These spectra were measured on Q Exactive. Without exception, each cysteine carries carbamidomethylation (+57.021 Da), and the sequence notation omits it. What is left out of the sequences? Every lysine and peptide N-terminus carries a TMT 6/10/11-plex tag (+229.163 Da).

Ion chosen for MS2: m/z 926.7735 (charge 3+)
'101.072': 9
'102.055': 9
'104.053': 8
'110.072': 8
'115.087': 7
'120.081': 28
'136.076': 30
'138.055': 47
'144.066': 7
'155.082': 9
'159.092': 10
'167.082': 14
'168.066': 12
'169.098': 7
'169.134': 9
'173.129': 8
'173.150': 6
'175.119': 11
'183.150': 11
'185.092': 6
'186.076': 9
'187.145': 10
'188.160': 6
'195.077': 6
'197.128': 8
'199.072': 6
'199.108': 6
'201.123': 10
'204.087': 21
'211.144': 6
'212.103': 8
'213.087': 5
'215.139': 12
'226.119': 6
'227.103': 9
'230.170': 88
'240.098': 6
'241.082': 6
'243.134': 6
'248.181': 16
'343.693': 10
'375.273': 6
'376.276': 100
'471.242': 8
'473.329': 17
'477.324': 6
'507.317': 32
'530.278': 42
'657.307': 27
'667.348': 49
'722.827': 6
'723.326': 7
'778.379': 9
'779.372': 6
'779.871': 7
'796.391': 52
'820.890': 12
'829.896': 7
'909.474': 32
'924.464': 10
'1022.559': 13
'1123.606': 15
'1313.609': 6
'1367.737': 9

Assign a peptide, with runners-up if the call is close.
GQDRWS[Phospho]QEDMLTLLECMK
ID confidence: 0.99

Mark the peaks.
[(101.07, "immonium Q"), (102.06, "immonium E"), (104.05, "immonium M"), (159.09, "immonium W"), (187.15, "int(LT-CO)"), (197.13, "int(LT-H2O)"), (215.14, "int(LT)"), (230.17, "whole tag"), (243.13, "int(LE)"), (343.69, "b4(2+)"), (376.28, "y1"), (471.24, "b6-H3PO4(2+)"), (507.32, "y2"), (530.28, "b3"), (657.31, "b9-H3PO4(2+)"), (667.35, "y3"), (722.83, "b10-H3PO4(2+)"), (723.33, "b10-H3PO4(2+) iso1"), (778.38, "y4-H2O"), (779.37, "y4-H2O iso1"), (796.39, "y4"), (829.90, "b12-H3PO4(2+)"), (909.47, "y5"), (1022.56, "y6"), (1123.61, "y7"), (1313.61, "b9-H3PO4"), (1367.74, "y9")]

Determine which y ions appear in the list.
y1, y2, y3, y4, y5, y6, y7 and y9.

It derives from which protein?
Nucleolar transcription factor 1 (UBTF, P17480), residues 18 to 35.

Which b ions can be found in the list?
b3 and b4.